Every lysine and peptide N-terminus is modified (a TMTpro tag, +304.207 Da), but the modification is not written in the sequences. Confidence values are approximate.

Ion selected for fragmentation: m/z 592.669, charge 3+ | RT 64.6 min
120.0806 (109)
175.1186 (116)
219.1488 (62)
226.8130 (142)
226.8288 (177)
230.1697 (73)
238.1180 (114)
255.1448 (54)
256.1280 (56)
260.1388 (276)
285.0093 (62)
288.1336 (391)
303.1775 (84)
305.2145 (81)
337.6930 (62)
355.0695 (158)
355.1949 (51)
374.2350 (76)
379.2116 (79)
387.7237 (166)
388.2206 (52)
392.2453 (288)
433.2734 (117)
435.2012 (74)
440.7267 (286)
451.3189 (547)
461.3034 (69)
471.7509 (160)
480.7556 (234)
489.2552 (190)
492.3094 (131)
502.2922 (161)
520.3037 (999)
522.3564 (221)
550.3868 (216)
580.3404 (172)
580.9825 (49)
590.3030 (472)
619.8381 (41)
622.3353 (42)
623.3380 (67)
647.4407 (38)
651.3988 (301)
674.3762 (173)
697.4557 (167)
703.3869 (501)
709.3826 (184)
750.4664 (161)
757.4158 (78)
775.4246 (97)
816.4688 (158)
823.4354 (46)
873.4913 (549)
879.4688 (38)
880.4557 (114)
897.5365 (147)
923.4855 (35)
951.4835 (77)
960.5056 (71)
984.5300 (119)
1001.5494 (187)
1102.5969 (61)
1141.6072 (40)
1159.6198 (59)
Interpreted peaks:
451.3189 y1
550.3868 y2
697.4557 y3
433.2734 b2
580.3404 b3
709.3826 b4
951.4835 b7
923.4855 a7
120.0806 immonium F
305.2145 tag ion
Best candidate: AGFENGAQFVK
Estimated confidence: confident, 99%
Alternative assignments: none found
Formula: C69[13C]14H128N16[15N]4O22
Theoretical neutral mass: 1774.9863 Da
Source protein: Large ribosomal subunit protein uL3 (rplC, Q6MJ15)
Species: Bdellovibrio bacteriovorus
Measured neutral mass: 1774.985 Da

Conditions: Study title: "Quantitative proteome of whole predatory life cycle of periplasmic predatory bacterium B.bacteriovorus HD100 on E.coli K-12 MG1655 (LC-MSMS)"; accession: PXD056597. Species: Bdellovibrio bacteriovorus HD100. Recorded for this sample: strain: HD100 and K-12 MG1655; material: cell pellet; genotype: wild type; medium: Ca/HEPES buffer. Digested with trypsin. The instrument was Orbitrap Fusion Lumos.